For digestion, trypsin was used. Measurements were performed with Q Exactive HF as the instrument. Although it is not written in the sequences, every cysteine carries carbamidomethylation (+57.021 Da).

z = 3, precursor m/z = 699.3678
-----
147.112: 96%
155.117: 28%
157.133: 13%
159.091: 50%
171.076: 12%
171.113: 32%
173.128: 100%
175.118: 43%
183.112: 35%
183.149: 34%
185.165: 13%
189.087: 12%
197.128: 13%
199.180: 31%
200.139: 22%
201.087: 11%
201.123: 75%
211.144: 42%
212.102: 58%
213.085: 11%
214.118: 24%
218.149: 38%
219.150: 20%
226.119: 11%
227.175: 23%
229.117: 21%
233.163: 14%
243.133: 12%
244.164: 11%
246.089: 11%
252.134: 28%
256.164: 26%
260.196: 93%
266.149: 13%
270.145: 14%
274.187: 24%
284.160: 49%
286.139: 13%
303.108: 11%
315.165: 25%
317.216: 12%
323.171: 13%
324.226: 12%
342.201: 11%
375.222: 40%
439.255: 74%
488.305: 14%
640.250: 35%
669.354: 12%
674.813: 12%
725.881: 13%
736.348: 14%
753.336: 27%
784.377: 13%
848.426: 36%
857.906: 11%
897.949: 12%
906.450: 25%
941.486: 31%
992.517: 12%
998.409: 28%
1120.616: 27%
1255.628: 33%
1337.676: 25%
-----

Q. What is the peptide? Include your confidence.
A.
1) ISTVNMLGCHDGIPLLDLK (0.99)

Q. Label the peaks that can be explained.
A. y_1 147.112, y_2 260.196, y_3 375.222, y_4 488.305, y_10 1120.616, y_12 1337.676, y_12²⁺ 669.354, y_13²⁺ 725.881, y_15²⁺ 848.426, y_16²⁺ 897.949, b_2 201.123, b_2-H2O 183.112, b_3-H2O 284.160, a_2 173.128, int(DGI) 286.139, int(TVN) 315.165, int(IPL) 324.226, int(LLD) 342.201, int(PLLD) 439.255

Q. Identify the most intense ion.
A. Identity of m/z 173.128: a_2 - the first 2 residues (IS), charge 1+, minus CO.